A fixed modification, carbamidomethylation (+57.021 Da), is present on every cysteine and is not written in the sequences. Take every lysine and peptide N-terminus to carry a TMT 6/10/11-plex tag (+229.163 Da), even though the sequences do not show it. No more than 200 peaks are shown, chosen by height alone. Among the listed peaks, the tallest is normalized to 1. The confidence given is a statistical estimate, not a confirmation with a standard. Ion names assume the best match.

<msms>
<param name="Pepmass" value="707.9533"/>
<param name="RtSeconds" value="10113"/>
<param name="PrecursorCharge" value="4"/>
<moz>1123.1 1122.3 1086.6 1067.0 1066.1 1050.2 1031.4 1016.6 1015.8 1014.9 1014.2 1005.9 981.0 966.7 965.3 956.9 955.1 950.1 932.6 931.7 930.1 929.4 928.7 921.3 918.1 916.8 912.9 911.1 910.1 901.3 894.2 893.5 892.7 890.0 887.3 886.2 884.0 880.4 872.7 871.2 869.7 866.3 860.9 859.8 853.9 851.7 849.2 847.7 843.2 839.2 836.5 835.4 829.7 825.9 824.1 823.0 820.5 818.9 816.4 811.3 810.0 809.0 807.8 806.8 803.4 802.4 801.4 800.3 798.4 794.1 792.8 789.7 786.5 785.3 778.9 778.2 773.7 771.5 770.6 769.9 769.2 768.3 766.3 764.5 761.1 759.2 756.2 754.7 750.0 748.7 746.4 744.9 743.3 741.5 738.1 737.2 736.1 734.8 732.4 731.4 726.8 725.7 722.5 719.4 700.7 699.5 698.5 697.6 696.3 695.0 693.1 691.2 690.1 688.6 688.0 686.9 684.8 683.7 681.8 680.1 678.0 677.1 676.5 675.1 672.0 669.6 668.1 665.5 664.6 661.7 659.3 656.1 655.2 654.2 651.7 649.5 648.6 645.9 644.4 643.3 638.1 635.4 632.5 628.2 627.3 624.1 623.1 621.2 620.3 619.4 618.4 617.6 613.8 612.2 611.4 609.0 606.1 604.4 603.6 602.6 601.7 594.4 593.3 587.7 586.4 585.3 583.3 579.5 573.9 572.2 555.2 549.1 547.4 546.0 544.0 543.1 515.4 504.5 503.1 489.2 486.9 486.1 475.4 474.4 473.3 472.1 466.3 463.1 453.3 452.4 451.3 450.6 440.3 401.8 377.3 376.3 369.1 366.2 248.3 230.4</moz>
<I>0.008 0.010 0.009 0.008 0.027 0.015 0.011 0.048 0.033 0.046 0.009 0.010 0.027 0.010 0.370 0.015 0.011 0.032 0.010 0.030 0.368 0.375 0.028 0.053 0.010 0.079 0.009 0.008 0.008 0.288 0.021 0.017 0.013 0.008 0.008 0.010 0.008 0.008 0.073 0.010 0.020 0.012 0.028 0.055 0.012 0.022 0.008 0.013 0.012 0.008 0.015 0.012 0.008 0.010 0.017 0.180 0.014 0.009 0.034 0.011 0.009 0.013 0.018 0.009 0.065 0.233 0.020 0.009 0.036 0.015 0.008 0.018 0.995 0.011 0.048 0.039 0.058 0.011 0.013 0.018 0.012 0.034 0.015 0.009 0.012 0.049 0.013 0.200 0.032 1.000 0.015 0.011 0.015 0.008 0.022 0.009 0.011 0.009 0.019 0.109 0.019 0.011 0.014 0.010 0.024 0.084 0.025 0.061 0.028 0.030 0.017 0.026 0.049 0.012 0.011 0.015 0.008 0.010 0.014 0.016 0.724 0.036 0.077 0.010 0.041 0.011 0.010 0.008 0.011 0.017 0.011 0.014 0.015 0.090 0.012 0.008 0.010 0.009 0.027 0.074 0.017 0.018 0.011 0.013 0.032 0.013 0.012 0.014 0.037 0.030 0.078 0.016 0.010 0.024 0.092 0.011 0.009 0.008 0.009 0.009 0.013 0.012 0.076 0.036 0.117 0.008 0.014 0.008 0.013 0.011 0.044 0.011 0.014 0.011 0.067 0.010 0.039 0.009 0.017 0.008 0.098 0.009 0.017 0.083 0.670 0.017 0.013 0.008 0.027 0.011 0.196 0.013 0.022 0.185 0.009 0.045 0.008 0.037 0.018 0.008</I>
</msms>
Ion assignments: 376.3 is y1 +K | 473.3 is y2 +P | 586.4 is y3 +L | 699.5 is y4 +L | 798.4 is y5 +V | 754.7 is b13^2 | 377.3 is y1 isotope | 474.4 is y2 isotope
Leading candidate: LLGRVTIAQGGVLPNIQAVLLPK, 0.99
Modified residues: only the fixed ones
Molecular formula: C125[13C]8H232N32[15N]2O32
Monoisotopic mass: 2827.7781 Da
Error: +2.1 ppm
Matched intensity: 12%
Backbone bonds with an ion: 6 of 22
Stretches of unproven order: L1-L13, P14-A18

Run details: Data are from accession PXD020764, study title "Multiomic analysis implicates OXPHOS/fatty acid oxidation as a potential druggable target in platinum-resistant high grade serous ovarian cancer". Sample from Homo sapiens. Sample conditions: material: cells; health: high grade serous ovarian cancer; extract: acetyl-lysine peptide enrichment (acetylome); multiplexed conditions: cell line pairs (platinum-sensitive and resistant), carboplatin 8 h, 24 h or vehicle, plus bridge channel. The protease used was trypsin. Instrument and fragmentation method: Orbitrap Fusion, CID. Fragment masses are of low resolution, good to about 0.5 m/z.